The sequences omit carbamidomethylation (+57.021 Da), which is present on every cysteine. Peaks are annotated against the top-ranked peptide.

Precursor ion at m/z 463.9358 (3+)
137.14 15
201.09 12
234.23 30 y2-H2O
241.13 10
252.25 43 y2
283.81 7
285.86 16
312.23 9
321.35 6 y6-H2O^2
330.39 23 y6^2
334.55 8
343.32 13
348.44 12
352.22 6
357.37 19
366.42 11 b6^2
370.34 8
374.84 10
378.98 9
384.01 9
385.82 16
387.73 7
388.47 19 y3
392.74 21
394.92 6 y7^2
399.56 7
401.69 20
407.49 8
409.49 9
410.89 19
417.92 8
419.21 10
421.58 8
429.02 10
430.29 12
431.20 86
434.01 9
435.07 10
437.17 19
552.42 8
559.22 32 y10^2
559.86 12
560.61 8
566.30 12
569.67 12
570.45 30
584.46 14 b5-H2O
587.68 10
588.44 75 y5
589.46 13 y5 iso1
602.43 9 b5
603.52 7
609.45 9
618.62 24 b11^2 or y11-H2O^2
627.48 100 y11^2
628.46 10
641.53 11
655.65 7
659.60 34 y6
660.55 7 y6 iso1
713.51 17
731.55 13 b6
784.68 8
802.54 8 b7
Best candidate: K[Label:13C(6)15N(2)]K[Label:13C(6)15N(2)]AEEEAEAK[Label:13C(6)15N(2)]PK[Label:13C(6)15N(2)] 99%
PTMs: a heavy SILAC label on K1, a heavy SILAC label on K2, a heavy SILAC label on K10 and a heavy SILAC label on K12 | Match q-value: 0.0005 | Protein: Probable ATP-dependent RNA helicase DDX23 (Ddx23, D3Z0M9) | Protein positions: 150-161 | Species: Mus musculus | Precursor neutral mass: 1388.786 Da

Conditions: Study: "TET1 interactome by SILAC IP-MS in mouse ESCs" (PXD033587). The sample was sourced from Mus musculus. Sample conditions: material: embryonic stem cells; silac mix: empty vector IP (light) vs Tet1 FLAG IP (heavy). The enzyme used for digestion was trypsin. Spectra were recorded on LTQ Orbitrap Velos using CID fragmentation. The fragment scans are low resolution (about ±0.5 m/z).